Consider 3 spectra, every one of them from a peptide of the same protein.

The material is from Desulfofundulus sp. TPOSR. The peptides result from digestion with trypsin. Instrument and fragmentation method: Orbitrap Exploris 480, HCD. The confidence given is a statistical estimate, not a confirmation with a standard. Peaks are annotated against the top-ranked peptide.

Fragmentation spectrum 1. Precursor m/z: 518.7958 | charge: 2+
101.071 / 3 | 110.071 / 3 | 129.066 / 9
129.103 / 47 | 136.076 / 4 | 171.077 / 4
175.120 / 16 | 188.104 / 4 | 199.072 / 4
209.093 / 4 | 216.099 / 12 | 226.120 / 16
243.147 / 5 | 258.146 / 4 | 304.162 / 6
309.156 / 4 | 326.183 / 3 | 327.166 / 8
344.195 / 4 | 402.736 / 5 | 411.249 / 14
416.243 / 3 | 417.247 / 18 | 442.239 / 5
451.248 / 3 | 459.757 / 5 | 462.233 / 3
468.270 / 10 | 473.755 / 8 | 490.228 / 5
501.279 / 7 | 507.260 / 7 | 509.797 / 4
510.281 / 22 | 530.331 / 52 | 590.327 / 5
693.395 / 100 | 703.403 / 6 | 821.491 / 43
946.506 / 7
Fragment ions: {"immonium Y": 136.076, "y_1": 175.120, "a_2": 188.104, "b_2-NH3": 199.072, "b_2": 216.099, "internal-NK": 243.147, "y_2": 304.162, "b_3-H2O": 326.183, "b_3-NH3": 327.166, "b_3": 344.195, "y_6-NH3 2+": 402.736, "y_6 2+": 411.249, "y_3": 417.247, "y_7-NH3 2+": 459.757, "y_7 2+": 468.270, "b_4-NH3": 490.228, "b_4": 507.260, "prec-NH3 2+": 510.281, "y_4": 530.331, "y_5": 693.395, "y_6": 821.491}
Interpretation: TNKYLLER 99%

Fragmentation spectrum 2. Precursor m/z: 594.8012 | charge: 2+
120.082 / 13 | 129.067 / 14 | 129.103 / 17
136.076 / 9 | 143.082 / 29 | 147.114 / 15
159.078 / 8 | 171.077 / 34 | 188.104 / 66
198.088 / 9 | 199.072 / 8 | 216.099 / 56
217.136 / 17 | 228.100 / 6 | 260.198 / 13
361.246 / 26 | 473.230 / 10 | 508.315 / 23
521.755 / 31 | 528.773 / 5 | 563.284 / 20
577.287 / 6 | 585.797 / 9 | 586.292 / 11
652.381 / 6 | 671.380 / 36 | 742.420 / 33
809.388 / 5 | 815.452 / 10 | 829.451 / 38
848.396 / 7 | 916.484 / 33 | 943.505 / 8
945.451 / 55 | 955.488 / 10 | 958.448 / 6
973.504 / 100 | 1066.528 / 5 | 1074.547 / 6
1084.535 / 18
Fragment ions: {"immonium F": 120.082, "y_1-H2O": 129.103, "immonium Y": 136.076, "y_1": 147.114, "internal-TG": 159.078, "a_2": 188.104, "b_2-H2O": 198.088, "b_2-NH3": 199.072, "b_2": 216.099, "y_2": 260.198, "y_3": 361.246, "y_4": 508.315, "y_10-H2O 2+": 528.773, "prec-H2O 2+": 585.797, "prec-NH3 2+": 586.292, "y_5": 671.380, "y_6": 742.420, "y_7": 829.451, "y_8": 916.484, "y_9-H2O": 955.488, "y_9": 973.504, "y_10": 1074.547}
Interpretation: NTGSSAYFTLK 99%

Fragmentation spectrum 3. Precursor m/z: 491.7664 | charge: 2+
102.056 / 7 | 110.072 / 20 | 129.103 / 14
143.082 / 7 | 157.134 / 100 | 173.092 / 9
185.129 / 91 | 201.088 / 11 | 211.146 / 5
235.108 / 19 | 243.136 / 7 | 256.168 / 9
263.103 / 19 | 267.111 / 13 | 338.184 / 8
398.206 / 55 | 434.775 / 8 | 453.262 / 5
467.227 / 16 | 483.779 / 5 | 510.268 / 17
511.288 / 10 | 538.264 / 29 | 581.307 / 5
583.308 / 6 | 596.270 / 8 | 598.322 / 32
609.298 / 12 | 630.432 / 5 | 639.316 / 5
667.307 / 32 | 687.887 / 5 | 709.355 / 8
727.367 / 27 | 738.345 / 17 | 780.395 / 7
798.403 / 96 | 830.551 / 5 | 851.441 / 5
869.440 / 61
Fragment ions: {"immonium E": 102.056, "immonium H": 110.072, "internal-AA": 143.082, "a_2": 157.134, "internal-AE-CO": 173.092, "b_2": 185.129, "internal-AE": 201.088, "y_2-H2O": 243.136, "b_3": 256.168, "internal-HE": 267.111, "internal-SLH": 338.184, "y_3": 398.206, "internal-ESLH": 467.227, "y_4": 511.288, "y_5": 598.322, "y_6-H2O": 709.355, "y_6": 727.367, "y_7-H2O": 780.395, "y_7": 798.403, "y_8": 869.440}
Interpretation: LAAESLHEL 99%

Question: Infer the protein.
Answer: Adenylylsulfate reductase subunit A (SAMN02745219_03058, A0A1M6L506, Desulfofundulus thermosubterraneus).

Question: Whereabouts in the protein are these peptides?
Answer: NTGSSAYFTLK (224-234), TNKYLLER (525-532), LAAESLHEL (547-555).

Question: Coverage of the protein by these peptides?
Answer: 4% coverage, from 28 of 627 residues.